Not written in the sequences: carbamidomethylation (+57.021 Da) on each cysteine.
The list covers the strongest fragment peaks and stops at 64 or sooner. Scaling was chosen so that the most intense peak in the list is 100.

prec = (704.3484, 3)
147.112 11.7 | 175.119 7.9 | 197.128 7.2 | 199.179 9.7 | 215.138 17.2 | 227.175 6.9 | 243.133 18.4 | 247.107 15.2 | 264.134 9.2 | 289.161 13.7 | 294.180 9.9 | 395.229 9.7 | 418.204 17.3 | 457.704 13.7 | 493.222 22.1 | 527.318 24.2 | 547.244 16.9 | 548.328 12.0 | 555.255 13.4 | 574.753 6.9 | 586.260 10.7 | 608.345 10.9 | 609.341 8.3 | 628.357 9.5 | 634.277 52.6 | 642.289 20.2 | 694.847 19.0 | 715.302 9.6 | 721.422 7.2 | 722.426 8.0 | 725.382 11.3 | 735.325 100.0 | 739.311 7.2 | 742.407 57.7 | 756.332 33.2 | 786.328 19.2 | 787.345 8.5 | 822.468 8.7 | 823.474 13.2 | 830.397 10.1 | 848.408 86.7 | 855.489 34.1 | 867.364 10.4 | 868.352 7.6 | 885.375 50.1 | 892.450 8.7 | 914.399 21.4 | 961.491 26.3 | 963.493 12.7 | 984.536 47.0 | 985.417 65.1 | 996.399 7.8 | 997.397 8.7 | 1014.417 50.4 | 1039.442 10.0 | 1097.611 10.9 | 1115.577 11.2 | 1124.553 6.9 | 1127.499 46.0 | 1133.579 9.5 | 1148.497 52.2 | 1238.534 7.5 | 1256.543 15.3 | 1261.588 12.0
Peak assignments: 147.112 -> y1 +K, 294.180 -> y2 +F, 395.229 -> y3 +T, 555.255 -> y4 +C, 642.289 -> y5 +S, 756.332 -> y6 +N, 885.375 -> y7 +E, 1014.417 -> y8 +E, 1127.499 -> y9 +L, 1256.543 -> y10 +E, 527.318 -> b5, 742.407 -> b7 +TN, 855.489 -> b8 +I, 984.536 -> b9 +E, 1097.611 -> b10 +L, 739.311 -> y6-NH3, 867.364 -> y7-H2O, 868.352 -> y7-NH3, 996.399 -> y8-H2O, 997.397 -> y8-NH3, 1238.534 -> y10-H2O, 725.382 -> b7-NH3
Peptide call: KVEGITNIELEENSCTFK (prob. 0.99)
Calculated mass: 2110.0252 Da
Explained intensity: 38%
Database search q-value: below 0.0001
Organism: Nasonia vitripennis

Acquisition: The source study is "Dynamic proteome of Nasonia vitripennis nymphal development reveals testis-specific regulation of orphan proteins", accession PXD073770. The sample was sourced from Nasonia vitripennis. Digested with trypsin. Which instrument? Q Exactive HF.